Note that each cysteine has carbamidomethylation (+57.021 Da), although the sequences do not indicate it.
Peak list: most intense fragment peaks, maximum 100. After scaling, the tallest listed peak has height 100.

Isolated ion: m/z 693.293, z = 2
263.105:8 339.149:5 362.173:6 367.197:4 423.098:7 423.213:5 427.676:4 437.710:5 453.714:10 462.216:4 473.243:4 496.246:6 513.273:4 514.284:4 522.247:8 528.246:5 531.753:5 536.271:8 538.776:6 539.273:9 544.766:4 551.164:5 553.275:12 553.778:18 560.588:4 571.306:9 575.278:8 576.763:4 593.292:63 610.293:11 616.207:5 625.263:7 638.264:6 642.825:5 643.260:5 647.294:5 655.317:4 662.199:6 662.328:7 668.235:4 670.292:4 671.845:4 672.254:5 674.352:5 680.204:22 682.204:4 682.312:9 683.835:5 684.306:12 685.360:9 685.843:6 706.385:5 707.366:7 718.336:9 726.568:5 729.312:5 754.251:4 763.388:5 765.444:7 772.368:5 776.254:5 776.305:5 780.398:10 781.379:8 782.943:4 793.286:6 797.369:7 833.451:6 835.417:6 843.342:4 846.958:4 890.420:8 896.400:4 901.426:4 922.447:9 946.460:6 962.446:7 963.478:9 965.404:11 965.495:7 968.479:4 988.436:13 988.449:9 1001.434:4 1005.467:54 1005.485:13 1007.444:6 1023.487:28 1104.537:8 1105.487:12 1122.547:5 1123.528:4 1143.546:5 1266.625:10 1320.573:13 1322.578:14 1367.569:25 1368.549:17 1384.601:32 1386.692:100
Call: M[Oxidation]DCQEIPEGYK, almost certain, 99%
Modifications: oxidation on M1; Theoretical neutral mass: 1384.5639 Da; Protein match: Filamin-B (Flnb, Q80X90); Species: Mus musculus; Order taken from the database: M1-D2, G9-K11
Peak assignments:
y3 367.197
b3 423.098
y8-H2O++ 473.243
y4 496.246
b4 551.164
y5-H2O 575.278
y5 593.292
b5-CH4SO 616.207
b5-H2O 662.199
b5 680.204
y6 706.385
b6-NH3 776.254
b6 793.286
y7 835.417
y8-NH3 946.460
y8 963.478
y9-H2O 1105.487
y9 1123.528

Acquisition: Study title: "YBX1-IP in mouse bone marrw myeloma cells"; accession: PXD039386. Organism(s): Mus musculus. Sample conditions: material: bone marrow myeloma cells; treatment: immunoprecipitation with anti-YBX1 antibody; extract: YBX1 immunoprecipitate, in-gel trypsin digest. Cleaved with trypsin. Spectra were recorded on Q Exactive HF using CID fragmentation.